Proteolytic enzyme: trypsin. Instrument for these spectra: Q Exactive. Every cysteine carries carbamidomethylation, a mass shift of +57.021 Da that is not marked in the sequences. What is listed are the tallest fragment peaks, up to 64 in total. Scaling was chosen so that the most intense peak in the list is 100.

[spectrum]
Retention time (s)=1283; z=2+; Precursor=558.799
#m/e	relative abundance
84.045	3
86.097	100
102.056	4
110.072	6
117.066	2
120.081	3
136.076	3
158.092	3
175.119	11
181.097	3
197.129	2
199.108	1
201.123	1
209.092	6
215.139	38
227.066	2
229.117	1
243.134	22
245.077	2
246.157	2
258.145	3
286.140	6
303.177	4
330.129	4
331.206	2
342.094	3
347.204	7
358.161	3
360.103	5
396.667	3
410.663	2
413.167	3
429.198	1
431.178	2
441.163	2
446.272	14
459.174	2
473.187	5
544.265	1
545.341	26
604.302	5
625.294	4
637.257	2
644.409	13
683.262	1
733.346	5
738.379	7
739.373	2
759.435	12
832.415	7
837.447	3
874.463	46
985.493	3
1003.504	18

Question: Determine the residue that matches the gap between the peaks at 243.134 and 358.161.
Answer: A gap of 115.027 fits aspartate (D), residue mass 115.027.

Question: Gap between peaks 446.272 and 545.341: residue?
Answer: Observed 99.069, residue mass 99.068, matched to valine (V).

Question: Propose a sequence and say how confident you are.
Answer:
- IEDDVVVTAR (prob. 99%)

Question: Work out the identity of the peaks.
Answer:
Imm-E-18	84.045
Imm-L/I	86.097
Imm-E	102.056
y1-17	158.092
y1	175.119
internal-VT	201.123
a2	215.139
internal-ED-18	227.066
b2	243.134
internal-ED	245.077
y2	246.157
internal-DDV	330.129
internal-EDD-18	342.094
y3	347.204
b3	358.161
internal-EDD	360.103
internal-DDVV	429.198
y4	446.272
internal-EDDV	459.174
b4	473.187
y5	545.341
y6	644.409
y7	759.435
y8	874.463
y9-18	985.493
y9	1003.504
Looks chimeric with: DGIVESVDAGR [z=2] - b3 286.140, y3 303.177, y6 604.302, y7 733.346, y8 832.415